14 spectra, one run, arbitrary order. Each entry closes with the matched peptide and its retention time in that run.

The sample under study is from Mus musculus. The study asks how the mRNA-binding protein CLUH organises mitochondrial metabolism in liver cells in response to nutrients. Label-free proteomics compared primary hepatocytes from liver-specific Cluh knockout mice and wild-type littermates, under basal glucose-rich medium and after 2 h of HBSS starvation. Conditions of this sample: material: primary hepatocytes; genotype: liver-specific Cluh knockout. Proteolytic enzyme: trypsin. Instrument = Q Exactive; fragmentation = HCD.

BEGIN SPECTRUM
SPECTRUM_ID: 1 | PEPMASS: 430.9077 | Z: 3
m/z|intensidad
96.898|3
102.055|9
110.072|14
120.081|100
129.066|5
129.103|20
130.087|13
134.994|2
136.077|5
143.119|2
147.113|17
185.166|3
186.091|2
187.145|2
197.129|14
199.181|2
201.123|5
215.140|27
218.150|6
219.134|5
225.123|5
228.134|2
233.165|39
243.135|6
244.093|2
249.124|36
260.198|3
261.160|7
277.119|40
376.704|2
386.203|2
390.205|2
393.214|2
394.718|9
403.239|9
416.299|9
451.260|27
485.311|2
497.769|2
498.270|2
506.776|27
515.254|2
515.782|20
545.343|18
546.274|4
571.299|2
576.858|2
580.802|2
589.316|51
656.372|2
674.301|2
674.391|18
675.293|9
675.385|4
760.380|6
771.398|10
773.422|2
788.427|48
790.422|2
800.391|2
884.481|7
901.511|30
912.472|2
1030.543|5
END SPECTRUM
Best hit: IFEINEERLK (prob. 99%)
Fragment ions: 102.055 (Imm-E); 120.081 (Imm-F); 129.103 (y1-H2O+); 130.087 (y1-NH3+); 147.113 (y1+); 215.140 (int(EI-CO)); 225.123 (int(EI-H2O)); 228.134 (int(IN)); 233.165 (a2+); 243.135 (int(EI)); 244.093 (int(NE)); 249.124 (int(FE-CO)); 260.198 (y2+); 261.160 (b2+); 277.119 (int(FE)); 386.203 (y6-NH3++); 390.205 (b3+); 393.214 (y9+++); 394.718 (y6++); 416.299 (y3+); 451.260 (y7++); 506.776 (y8-H2O++); 515.782 (y8++); 545.343 (y4+); 580.802 (y9-NH3++); 589.316 (y9++); 656.372 (y5-H2O+); 674.391 (y5+); 771.398 (y6-NH3+); 788.427 (y6+); 884.481 (y7-NH3+); 901.511 (y7+)
RT (min): 92.1

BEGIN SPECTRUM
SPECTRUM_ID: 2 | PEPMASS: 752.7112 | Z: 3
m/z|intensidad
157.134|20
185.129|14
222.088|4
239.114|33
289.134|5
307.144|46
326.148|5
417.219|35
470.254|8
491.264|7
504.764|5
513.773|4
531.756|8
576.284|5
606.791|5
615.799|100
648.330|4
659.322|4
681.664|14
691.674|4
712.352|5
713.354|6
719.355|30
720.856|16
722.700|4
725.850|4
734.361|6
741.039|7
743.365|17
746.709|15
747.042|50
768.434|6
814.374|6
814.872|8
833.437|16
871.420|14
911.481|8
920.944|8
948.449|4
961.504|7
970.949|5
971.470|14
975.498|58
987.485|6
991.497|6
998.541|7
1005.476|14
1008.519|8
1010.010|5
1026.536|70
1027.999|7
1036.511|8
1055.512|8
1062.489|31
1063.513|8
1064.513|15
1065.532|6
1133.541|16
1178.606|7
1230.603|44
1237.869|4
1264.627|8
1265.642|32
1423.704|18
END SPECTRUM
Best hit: ALVARQENGSPAGGDARGLEC(+57.02)K (prob. 99%)
Fragment ions: 157.134 (a2+); 185.129 (b2+); 289.134 (y2-H2O+); 307.144 (y2+); 417.219 (y7++); 470.254 (b9++); 504.764 (b10-H2O++); 513.773 (b10++); 531.756 (y10++); 606.791 (y12-H2O++); 615.799 (y12++); 659.322 (y13++); 712.352 (b15++); 746.709 (precursor-H2O+++); 747.042 (precursor-NH3+++); 768.434 (b7+); 833.437 (y7+); 948.449 (y8+); 975.498 (b20++); 987.485 (y9-H2O+); 998.541 (a10+); 1005.476 (y9+); 1008.519 (b10-H2O+); 1026.536 (b10+); 1027.999 (y20-NH3++); 1036.511 (y20++); 1055.512 (b21++); 1062.489 (y10+); 1133.541 (y11+); 1230.603 (y12+); 1423.704 (b15+)
RT (min): 51.1

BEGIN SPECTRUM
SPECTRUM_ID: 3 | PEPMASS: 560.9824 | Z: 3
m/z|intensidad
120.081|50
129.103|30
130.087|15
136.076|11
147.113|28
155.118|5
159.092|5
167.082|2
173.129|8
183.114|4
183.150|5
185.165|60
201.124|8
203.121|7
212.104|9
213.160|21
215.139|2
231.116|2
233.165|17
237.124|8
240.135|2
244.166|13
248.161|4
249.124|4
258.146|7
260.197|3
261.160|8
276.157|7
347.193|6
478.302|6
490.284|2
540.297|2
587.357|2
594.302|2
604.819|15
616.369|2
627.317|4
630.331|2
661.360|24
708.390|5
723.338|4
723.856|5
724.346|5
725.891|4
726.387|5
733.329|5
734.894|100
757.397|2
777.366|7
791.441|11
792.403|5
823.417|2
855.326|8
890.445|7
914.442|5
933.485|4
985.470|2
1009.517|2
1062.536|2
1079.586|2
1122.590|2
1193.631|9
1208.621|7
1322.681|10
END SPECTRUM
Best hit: VIFLENYRVSLAEK (prob. 99%)
Fragment ions: 120.081 (Imm-F); 129.103 (y1-H2O+); 130.087 (y1-NH3+); 136.076 (Imm-Y); 147.113 (y1+); 173.129 (int(SL-CO)); 183.114 (int(SL-H2O)); 185.165 (a2+); 201.124 (int(SL)); 213.160 (b2+); 233.165 (int(IF-CO)); 258.146 (y2-H2O+); 261.160 (int(IF)); 276.157 (y2+); 347.193 (y3+); 540.297 (y9++); 604.819 (y10++); 661.360 (y11++); 725.891 (y12-H2O++); 726.387 (y12-NH3++); 734.894 (y12++); 791.441 (y13++); 1079.586 (y9+); 1208.621 (y10+)
RT (min): 140.2

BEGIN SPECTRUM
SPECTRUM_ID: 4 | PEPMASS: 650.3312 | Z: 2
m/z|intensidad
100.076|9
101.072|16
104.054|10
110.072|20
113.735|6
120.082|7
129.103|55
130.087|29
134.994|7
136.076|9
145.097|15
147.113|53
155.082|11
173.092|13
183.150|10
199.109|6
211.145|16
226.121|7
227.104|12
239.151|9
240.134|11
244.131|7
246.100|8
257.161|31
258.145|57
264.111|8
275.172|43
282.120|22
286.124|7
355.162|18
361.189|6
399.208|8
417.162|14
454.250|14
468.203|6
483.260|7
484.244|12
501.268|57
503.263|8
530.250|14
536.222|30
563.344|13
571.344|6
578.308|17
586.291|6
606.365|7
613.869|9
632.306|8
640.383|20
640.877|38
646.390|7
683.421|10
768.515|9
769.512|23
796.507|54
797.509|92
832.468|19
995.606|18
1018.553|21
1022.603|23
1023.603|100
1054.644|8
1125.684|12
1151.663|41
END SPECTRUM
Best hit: GSHWWERLTK (prob. 99%)
Fragment ions: 110.072 (Imm-H); 129.103 (y1-H2O+); 130.087 (y1-NH3+); 147.113 (y1+); 264.111 (b3-H2O+); 282.120 (b3+); 468.203 (b4+); 501.268 (y7-NH3++); 578.308 (y8++); 646.390 (y5+); 832.468 (y6+); 1018.553 (y7+)
Looks chimeric with: ATAGLRLLPEQK, charge 2, m/z 648.89; its peaks: 173.092 (b2+); 244.131 (b3+); 275.172 (y2+); 683.421 (b7+); 796.507 (b8+); 1022.603 (b10+)
RT (min): 85.4

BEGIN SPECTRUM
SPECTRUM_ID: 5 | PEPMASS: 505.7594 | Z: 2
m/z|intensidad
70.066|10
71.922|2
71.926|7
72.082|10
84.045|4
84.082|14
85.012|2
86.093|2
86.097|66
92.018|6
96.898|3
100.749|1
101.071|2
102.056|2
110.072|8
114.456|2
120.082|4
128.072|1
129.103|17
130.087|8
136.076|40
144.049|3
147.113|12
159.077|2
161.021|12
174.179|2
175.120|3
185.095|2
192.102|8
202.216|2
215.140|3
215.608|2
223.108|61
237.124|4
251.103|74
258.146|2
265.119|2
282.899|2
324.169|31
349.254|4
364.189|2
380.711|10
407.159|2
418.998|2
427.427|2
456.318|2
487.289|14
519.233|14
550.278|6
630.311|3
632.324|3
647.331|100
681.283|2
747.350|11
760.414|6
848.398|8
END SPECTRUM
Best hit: SYIPSC(+57.02)RK (prob. 95%)
Fragment ions: 70.066 (Imm-P); 84.082 (Imm-K-NH3); 86.097 (Imm-L/I); 129.103 (y1-H2O+); 130.087 (y1-NH3+); 136.076 (Imm-Y); 147.113 (y1+); 185.095 (int(PS)); 223.108 (a2+); 251.103 (b2+); 324.169 (y5++); 364.189 (b3+); 380.711 (y6++); 550.278 (y4+); 647.331 (y5+); 760.414 (y6+)
RT (min): 28.9

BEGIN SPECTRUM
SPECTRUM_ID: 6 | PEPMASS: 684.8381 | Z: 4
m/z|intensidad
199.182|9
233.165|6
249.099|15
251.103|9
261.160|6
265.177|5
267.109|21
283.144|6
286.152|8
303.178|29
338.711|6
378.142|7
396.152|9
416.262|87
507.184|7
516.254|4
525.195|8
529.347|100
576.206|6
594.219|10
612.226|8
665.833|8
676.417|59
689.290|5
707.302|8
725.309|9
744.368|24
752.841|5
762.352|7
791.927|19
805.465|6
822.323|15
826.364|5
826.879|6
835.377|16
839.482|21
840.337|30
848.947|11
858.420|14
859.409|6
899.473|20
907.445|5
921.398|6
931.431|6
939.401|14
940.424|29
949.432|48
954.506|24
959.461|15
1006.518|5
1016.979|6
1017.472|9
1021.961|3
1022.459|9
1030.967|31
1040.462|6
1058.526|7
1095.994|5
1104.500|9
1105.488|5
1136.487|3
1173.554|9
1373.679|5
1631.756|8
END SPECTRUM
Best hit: EHEESLDVTNPRDFIDYFLIQR (prob. 99%)
Fragment ions: 233.165 (int(FI-CO)); 249.099 (b2-H2O+); 261.160 (int(FI)); 265.177 (y4++); 267.109 (b2+); 286.152 (y2-NH3+); 303.178 (y2+); 338.711 (y5++); 378.142 (b3-H2O+); 396.152 (b3+); 416.262 (y3+); 507.184 (b4-H2O+); 516.254 (int(PRDF)); 525.195 (b4+); 529.347 (y4+); 594.219 (b5-H2O+); 612.226 (b5+); 676.417 (y5+); 707.302 (b6-H2O+); 725.309 (b6+); 744.368 (int(PRDFID)); 752.841 (b13-H2O++); 791.927 (y12++); 822.323 (b7-H2O+); 826.364 (b14-H2O++); 835.377 (b14++); 839.482 (y6+); 840.337 (b7+); 848.947 (y13++); 899.473 (y14++); 921.398 (b8-H2O+); 939.401 (b8+); 940.424 (b16-H2O++); 949.432 (b16++); 954.506 (y7+); 1006.518 (y16++); 1021.961 (b17-H2O++); 1030.967 (b17++); 1040.462 (b9+); 1095.994 (b18-NH3++); 1104.500 (b18++); 1136.487 (b10-H2O+)
RT (min): 211.8

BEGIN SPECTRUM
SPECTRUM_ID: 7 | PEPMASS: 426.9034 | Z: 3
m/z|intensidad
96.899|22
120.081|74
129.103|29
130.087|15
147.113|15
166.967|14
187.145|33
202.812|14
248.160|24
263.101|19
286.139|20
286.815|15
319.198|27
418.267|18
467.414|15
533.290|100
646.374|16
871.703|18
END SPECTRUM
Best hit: TLGVDFIDVATK (prob. 99%)
Fragment ions: 120.081 (Imm-F); 129.103 (y1-H2O+); 130.087 (y1-NH3+); 147.113 (y1+); 187.145 (a2+); 248.160 (y2+); 263.101 (int(DF)); 286.139 (int(DVA)); 319.198 (y3+); 418.267 (y4+); 533.290 (y5+); 646.374 (y6+)
RT (min): 153.5

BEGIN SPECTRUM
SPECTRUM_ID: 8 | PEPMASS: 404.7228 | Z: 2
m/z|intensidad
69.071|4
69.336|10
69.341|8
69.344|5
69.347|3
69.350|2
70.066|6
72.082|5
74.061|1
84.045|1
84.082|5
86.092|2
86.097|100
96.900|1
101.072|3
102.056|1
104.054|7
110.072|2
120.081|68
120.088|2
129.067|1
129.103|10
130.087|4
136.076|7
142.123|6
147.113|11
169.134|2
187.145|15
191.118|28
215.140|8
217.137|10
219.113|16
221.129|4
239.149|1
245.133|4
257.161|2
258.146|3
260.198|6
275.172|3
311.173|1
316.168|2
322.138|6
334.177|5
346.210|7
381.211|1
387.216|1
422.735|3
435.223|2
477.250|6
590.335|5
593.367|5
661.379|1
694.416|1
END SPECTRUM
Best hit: FALMAQK (prob. 99%)
Fragment ions: 84.045 (Imm-Q-NH3); 84.082 (Imm-K-NH3); 86.097 (Imm-L/I); 101.072 (Imm-Q); 104.054 (Imm-M); 120.081 (Imm-F); 129.103 (y1-H2O+); 130.087 (y1-NH3+); 147.113 (y1+); 191.118 (a2+); 217.137 (int(LM-CO)); 219.113 (b2+); 245.133 (int(LM)); 257.161 (y2-H2O+); 258.146 (y2-NH3+); 275.172 (y2+); 316.168 (int(ALM)); 346.210 (y3+); 477.250 (y4+); 590.335 (y5+); 661.379 (y6+)
RT (min): 74.6

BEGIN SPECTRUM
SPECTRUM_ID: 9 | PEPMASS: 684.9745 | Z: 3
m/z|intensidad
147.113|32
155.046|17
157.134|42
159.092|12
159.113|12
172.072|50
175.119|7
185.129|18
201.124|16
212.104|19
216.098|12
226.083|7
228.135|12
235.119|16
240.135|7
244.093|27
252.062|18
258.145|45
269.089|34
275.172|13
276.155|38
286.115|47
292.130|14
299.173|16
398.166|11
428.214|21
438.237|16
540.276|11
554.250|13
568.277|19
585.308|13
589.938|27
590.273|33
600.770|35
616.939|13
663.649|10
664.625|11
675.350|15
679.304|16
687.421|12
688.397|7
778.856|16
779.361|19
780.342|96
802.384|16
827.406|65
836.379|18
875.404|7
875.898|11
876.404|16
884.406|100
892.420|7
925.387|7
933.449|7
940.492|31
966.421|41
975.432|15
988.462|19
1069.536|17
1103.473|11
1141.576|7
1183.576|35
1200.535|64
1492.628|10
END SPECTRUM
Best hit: NGNPNGEGLPHWPEYDEK (prob. 99%)
Fragment ions: 147.113 (y1+); 155.046 (b2-NH3+); 159.092 (Imm-W); 172.072 (b2+); 212.104 (int(NP)); 226.083 (int(GEG-H2O)); 235.119 (int(PH)); 244.093 (int(GEG)); 258.145 (y2-H2O+); 269.089 (b3-NH3+); 276.155 (y2+); 286.115 (b3+); 398.166 (int(PNGE)); 554.250 (y4+); 568.277 (int(PNGEGL)); 589.938 (y15+++); 590.273 (y15+++ isotope); 600.770 (y9++); 679.304 (precursor-NH3+++); 778.856 (y13++); 779.361 (y13++ isotope); 780.342 (y6+); 875.404 (y15-H2O++); 875.898 (y15-NH3++); 876.404 (y15-NH3++ isotope); 884.406 (y15++); 966.421 (y7+); 1103.473 (y8+); 1200.535 (y9+)
RT (min): 101.3

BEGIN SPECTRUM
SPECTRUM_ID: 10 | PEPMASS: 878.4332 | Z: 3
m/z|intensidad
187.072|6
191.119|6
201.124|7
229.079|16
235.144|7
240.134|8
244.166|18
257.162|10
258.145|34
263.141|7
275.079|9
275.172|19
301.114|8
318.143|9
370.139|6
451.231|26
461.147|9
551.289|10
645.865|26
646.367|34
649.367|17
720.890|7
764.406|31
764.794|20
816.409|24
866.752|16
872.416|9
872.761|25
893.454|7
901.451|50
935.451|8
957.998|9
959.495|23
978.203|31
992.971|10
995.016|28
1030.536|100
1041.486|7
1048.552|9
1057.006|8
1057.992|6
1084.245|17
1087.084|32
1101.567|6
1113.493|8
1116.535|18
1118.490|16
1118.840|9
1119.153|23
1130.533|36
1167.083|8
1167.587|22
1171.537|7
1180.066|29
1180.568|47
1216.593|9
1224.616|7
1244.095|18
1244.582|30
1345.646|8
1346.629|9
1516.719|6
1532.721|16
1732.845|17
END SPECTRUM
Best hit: GENC(+57.02)IAAGRLFVEDSIHDQFVQK (prob. 99%)
Fragment ions: 187.072 (b2+); 201.124 (int(SI)); 257.162 (y2-H2O+); 258.145 (y2-NH3+); 275.079 (int(NC(+57.02))); 275.172 (y2+); 301.114 (b3+); 451.231 (y7++); 461.147 (b4+); 551.289 (y9++); 649.367 (y5+); 764.406 (y6+); 816.409 (y21+++); 872.761 (precursor-NH3+++); 901.451 (y7+); 935.451 (b17++); 959.495 (y16++); 992.971 (b18++); 995.016 (y17++); 1030.536 (y18++); 1057.006 (b19++); 1087.084 (y19++); 1101.567 (y9+); 1130.533 (b20++); 1167.083 (y20++); 1171.537 (b21-NH3++); 1180.066 (b21++); 1180.568 (b21++ isotope); 1216.593 (y10+); 1244.095 (b22++); 1345.646 (y11+); 1532.721 (b14+); 1732.845 (b16+)
RT (min): 143.5

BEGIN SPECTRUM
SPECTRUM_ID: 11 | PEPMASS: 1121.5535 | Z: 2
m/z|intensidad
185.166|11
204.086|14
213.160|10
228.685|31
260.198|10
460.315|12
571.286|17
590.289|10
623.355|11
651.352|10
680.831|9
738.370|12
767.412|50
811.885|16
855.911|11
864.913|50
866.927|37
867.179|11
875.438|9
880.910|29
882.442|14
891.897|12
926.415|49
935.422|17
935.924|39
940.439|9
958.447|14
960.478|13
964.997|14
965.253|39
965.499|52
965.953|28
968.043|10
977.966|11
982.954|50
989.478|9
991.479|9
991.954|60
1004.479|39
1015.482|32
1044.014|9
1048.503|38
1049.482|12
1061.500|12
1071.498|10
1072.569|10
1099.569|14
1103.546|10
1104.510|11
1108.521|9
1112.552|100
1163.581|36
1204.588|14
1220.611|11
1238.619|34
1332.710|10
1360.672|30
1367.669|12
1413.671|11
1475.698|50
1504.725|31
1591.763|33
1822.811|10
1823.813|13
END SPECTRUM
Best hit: LVVSDHSHEGWLDFC(+57.02)SLIK (prob. 99%)
Fragment ions: 185.166 (a2+); 213.160 (b2+); 260.198 (y2+); 460.315 (y4+); 623.355 (a6+); 651.352 (b6+); 680.831 (b12++); 738.370 (b7+); 767.412 (y6+); 811.885 (b14++); 855.911 (y14-H2O++); 864.913 (y14++); 875.438 (b8+); 882.442 (y7+); 891.897 (b15++); 926.415 (b16-H2O++); 935.422 (b16++); 965.953 (y16++); 982.954 (b17-H2O++); 991.954 (b17++); 1004.479 (b9+); 1015.482 (y17++); 1048.503 (b18++); 1061.500 (b10+); 1112.552 (precursor-H2O++); 1163.581 (y9-H2O+); 1220.611 (y10-H2O+); 1238.619 (y10+); 1360.672 (b12+); 1367.669 (y11+); 1475.698 (b13+); 1504.725 (y12+); 1591.763 (y13+)
RT (min): 169.8

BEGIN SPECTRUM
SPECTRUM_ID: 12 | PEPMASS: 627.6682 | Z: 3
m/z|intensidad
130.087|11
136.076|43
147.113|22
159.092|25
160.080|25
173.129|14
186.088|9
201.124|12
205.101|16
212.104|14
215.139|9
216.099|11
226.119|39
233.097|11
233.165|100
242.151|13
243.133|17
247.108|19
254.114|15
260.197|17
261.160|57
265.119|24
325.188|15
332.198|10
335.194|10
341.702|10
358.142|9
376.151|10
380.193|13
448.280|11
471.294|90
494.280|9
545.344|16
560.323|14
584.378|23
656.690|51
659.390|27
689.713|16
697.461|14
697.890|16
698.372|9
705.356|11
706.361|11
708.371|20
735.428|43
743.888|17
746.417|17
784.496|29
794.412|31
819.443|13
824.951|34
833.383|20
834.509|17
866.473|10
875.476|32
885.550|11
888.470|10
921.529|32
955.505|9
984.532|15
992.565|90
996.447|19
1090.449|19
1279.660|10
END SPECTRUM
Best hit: MTLDRSEYTSLLPNLK (prob. 99%)
Fragment ions: 130.087 (y1-NH3+); 136.076 (Imm-Y); 147.113 (y1+); 205.101 (a2+); 233.097 (b2+); 260.197 (y2+); 325.188 (int(LPN)); 471.294 (y4+); 584.378 (y5+); 697.461 (y6+); 784.496 (y7+); 824.951 (y14++); 833.383 (b7+); 866.473 (y15-H2O++); 875.476 (y15++); 885.550 (y8+); 996.447 (b8+)
Looks chimeric with: FLASVSTVLTSK, charge 2, m/z 626.86; its peaks: 261.160 (b2+); 332.198 (b3+); 335.194 (y3+); 448.280 (y4+); 735.428 (y7+); 921.529 (y9+); 992.565 (y10+)
RT (min): 149.1

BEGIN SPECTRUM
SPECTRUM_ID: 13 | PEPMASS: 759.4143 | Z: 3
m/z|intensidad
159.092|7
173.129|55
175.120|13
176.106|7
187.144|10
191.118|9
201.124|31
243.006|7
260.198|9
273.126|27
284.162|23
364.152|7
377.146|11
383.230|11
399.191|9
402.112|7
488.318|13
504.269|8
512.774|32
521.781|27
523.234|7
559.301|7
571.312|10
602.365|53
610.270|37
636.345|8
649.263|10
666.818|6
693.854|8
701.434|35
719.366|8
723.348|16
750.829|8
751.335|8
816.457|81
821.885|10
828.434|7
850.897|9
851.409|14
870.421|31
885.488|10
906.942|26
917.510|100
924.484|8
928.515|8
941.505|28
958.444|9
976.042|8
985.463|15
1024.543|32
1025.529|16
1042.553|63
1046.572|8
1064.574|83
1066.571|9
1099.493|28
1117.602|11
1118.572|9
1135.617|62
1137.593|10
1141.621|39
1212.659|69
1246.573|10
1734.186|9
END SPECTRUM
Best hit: ENLLRVSETVAFTDVNSILR (prob. 99%)
Fragment ions: 173.129 (int(TV-CO)); 175.120 (y1+); 201.124 (int(TV)); 364.152 (int(FTD)); 488.318 (y4+); 512.774 (b9-H2O++); 521.781 (b9++); 559.301 (y10-H2O++); 571.312 (b10++); 602.365 (y5+); 701.434 (y6+); 816.457 (y7+); 917.510 (y8+); 924.484 (b8-NH3+); 941.505 (b8+); 1024.543 (b9-H2O+); 1025.529 (b9-NH3+); 1042.553 (b9+); 1046.572 (y9-H2O+); 1064.574 (y9+); 1117.602 (y10-H2O+); 1135.617 (y10+); 1141.621 (b10+); 1212.659 (b11+)
RT (min): 212.0

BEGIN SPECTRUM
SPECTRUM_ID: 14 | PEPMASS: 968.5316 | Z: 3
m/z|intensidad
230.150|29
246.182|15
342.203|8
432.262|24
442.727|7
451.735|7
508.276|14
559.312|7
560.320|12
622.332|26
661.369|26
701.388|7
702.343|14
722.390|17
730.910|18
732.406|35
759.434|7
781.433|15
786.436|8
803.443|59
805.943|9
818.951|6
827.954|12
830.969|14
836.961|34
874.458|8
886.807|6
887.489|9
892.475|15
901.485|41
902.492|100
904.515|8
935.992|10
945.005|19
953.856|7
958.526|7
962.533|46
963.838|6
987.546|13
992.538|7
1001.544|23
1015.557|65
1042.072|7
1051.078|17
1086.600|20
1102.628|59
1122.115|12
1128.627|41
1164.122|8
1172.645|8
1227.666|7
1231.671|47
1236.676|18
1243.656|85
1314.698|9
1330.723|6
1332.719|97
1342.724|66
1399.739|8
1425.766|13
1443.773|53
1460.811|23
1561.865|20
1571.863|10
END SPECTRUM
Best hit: TSDRLETVILDVTKTESIVAATQWVK (prob. 99%)
Fragment ions: 230.150 (int(TK)); 246.182 (y2+); 342.203 (int(ILD)); 432.262 (y3+); 442.727 (b8-H2O++); 451.735 (b8++); 508.276 (b9++); 560.320 (y4+); 622.332 (b11++); 661.369 (y5+); 702.343 (b6+); 722.390 (b13++); 730.910 (y13++); 732.406 (y6+); 781.433 (y14++); 786.436 (b14++); 803.443 (y7+); 827.954 (b15-H2O++); 830.969 (y15++); 836.961 (b15++); 892.475 (b16-H2O++); 901.485 (b16++); 935.992 (b17-H2O++); 945.005 (b17++); 962.533 (precursor-H2O+++); 992.538 (b18-H2O++); 1001.544 (b18++); 1042.072 (b19-H2O++); 1051.078 (b19++); 1086.600 (b20++); 1102.628 (y10+); 1122.115 (b21++); 1128.627 (b10+); 1164.122 (b22-NH3++); 1172.645 (b22++); 1227.666 (b23-H2O++); 1231.671 (y11+); 1236.676 (b23++); 1243.656 (b11+); 1314.698 (y12-H2O+); 1332.719 (y12+); 1342.724 (b12+); 1425.766 (b13-H2O+); 1443.773 (b13+); 1460.811 (y13+); 1561.865 (y14+); 1571.863 (b14+)
RT (min): 224.4